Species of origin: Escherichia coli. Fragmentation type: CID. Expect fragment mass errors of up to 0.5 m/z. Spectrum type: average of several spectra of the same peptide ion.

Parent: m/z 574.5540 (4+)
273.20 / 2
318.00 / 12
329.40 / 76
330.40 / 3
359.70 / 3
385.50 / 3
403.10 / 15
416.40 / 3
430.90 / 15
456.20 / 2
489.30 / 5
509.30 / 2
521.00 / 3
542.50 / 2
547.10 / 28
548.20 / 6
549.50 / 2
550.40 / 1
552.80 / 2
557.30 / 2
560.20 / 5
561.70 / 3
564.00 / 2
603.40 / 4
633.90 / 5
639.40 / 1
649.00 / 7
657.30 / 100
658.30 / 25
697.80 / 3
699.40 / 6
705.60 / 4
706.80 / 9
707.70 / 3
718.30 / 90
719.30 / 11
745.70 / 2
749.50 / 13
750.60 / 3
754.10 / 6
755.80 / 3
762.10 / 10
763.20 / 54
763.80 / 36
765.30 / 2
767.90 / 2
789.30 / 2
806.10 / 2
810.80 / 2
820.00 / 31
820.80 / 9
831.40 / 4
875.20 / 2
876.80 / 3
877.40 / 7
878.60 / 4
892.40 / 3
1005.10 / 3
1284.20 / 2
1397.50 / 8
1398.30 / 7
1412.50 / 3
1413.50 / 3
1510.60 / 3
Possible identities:
1. LDYELKPM[Oxidation]DFSGIIPALQTK [almost certain]
Formula: C105H167N23O32S
Calculated mass: 2294.1868 Da
Bond coverage: 8 of 19
Marked peaks: y4 (489.30); y5 (560.20); y6 (657.30); y6 2+ (329.40); y7 2+ (385.50); b4 (521.00); b5 2+ (318.00); b6 (762.10); b12 (1412.50); b12 2+ (706.80); b13 2+ (763.20); b14 2+ (820.00); b12-H2O 2+ (697.80); y6 isotope (658.30); b12 isotope (1413.50)